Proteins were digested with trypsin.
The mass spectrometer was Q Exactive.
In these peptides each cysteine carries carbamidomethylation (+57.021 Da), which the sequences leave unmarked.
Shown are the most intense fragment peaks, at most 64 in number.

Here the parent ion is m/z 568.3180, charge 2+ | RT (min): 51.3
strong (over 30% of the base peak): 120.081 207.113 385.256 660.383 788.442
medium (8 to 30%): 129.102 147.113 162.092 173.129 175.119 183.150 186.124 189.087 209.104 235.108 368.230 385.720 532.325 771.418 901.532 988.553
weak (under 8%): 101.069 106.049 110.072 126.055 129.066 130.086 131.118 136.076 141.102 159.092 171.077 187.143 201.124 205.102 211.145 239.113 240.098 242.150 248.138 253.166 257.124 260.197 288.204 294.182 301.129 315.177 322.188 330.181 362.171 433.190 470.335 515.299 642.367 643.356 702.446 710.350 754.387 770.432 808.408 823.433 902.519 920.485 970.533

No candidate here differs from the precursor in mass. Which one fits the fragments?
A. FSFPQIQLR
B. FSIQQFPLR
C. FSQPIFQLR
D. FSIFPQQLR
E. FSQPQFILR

FSIQQFPLR (B).

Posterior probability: 99%
Fragment ions:
- F immonium, 120.081
- internal SI-CO, 173.129
- y1+, 175.119
- internal PL-CO, 183.150
- internal SI, 201.124
- a2+, 207.113
- internal PL, 211.145
- b2+, 235.108
- internal IQ, 242.150
- internal QQ, 257.124
- y2+, 288.204
- b3-H2O+, 330.181
- y3-NH3+, 368.230
- y3+, 385.256
- y4-NH3+, 515.299
- y4+, 532.325
- y5-NH3+, 643.356
- y5+, 660.383
- y6-NH3+, 771.418
- y6+, 788.442
- y7+, 901.532
- y8+, 988.553